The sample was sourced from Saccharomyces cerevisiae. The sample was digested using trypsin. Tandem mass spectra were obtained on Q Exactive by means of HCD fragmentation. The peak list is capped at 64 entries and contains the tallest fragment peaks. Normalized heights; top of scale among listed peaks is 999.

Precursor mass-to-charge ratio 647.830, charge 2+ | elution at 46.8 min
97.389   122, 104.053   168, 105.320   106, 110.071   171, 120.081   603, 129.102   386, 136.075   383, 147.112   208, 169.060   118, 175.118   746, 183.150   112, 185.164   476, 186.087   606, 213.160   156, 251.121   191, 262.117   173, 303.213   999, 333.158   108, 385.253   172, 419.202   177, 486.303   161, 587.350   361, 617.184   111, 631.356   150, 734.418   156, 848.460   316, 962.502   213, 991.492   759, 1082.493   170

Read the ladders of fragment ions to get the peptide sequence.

Converting the precursor at m/z 647.830 (2+) to neutral mass gives 1293.645 Da.

The y ladder begins at 19.018 (water plus a proton) and is read from the C-terminus:
y1 175.118: +156.100 = R
y3 385.253: +210.135 = perhaps L/I + P (order unknown)
y4 486.303: +101.050 = T
y5 587.350: +101.047 = T
y6 734.418: +147.068 = F
y7 848.460: +114.042 = N
y8 962.502: +114.042 = N
Delta mass, final y ion to intact peptide (MH+): 332.15 = an open gap

b fragments, read from the N-terminus, starting with one proton (1.007):
b2 186.087: +185.080 = perhaps A + N, or G + Q (order unknown)
b3 333.158: +147.071 = F

What the steps support is [185.080]FNNFTT[210.135]R; they leave the rest open.

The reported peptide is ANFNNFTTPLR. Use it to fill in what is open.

- AN: calculated 185.080, observed 185.080
- PL: calculated 210.137, observed 210.135
Whole peptide: calculated 1293.647 Da, measured 1293.645.

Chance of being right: 0.99
Peak labels:
- 175.12: y1
- 186.09: b2
- 120.08: imm(F)
- 587.35: y5
- 848.46: y7
- 962.50: y8
- 262.12: NF internal
- 385.25: y3
- 486.30: y4
- 734.42: y6
- 169.06: b2-NH3
- 333.16: b3